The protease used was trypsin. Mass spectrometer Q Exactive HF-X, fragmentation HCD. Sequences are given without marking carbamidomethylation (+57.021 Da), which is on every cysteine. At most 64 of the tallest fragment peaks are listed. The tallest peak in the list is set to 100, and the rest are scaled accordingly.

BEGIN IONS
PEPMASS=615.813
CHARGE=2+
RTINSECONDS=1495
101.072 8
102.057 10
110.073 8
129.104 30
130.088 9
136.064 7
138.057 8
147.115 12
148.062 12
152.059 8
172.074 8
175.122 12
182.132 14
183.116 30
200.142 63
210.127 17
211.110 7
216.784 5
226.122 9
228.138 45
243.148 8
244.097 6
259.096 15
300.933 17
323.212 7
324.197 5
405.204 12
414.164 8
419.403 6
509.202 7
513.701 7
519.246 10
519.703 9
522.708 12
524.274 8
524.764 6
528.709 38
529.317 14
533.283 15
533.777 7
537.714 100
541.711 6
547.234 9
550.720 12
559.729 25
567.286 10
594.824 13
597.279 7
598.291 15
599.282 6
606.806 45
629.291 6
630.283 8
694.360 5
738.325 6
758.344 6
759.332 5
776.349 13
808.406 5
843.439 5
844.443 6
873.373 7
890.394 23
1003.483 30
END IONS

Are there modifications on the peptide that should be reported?
No, there is none to report.

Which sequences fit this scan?
1. QVINEQNKEE (confident, 99%)

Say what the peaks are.
y1 at 148.062, y3 at 405.204, y4 at 519.246, y6 at 776.349, y7 at 890.394, y8 at 1003.483, b2 at 228.138, y2-H2O at 259.096, y5-H2O at 629.291, y5-NH3 at 630.283, y6-H2O at 758.344, y6-NH3 at 759.332, y7-NH3 at 873.373, b2-H2O at 210.127, b2-NH3 at 211.110, b3-H2O at 323.212, b3-NH3 at 324.197, b5-NH3 at 567.286, b6-H2O at 694.360, b7-H2O at 808.406, b9-H2O^2 at 533.283, b9-NH3^2 at 533.777, a1 at 101.072, a2 at 200.142, prec-H2O^2 at 606.806, imm. E at 102.057